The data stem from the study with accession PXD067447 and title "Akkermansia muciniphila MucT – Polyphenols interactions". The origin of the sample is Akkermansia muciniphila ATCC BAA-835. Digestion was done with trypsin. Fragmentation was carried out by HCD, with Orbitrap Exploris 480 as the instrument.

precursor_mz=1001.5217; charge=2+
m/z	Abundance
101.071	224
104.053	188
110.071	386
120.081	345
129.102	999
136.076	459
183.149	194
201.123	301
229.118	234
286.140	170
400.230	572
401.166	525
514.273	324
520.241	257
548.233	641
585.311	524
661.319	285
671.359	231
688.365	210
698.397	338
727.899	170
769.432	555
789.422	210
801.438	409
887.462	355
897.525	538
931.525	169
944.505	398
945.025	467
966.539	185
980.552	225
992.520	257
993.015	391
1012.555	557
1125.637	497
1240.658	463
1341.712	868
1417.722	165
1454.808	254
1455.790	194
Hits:
1) DLGDFITDLDKAIANPAGR	0.99
Chemical formula: C87H140N24O30 | Calculated mass: 2001.0167 Da | Intensity explained: 65% | Cleavages seen: 14 of 18 | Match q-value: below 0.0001 | Organism: Akkermansia muciniphila | Order not shown by the fragments: D1-L2, P16-R19
Peak annotations: 120.08 (F immonium), 201.12 (a2), 229.12 (b2), 286.14 (b3), 400.23 (y4), 401.17 (b4), 514.27 (y5), 520.24 (a5), 548.23 (b5), 585.31 (y6), 661.32 (b6), 671.36 (y13++), 698.40 (y7), 727.90 (y14++), 769.43 (y8), 801.44 (y15++), 887.46 (y17++), 897.53 (y9), 1012.56 (y10), 1125.64 (y11), 1240.66 (y12), 1341.71 (y13), 1417.72 (b13), 1454.81 (y14)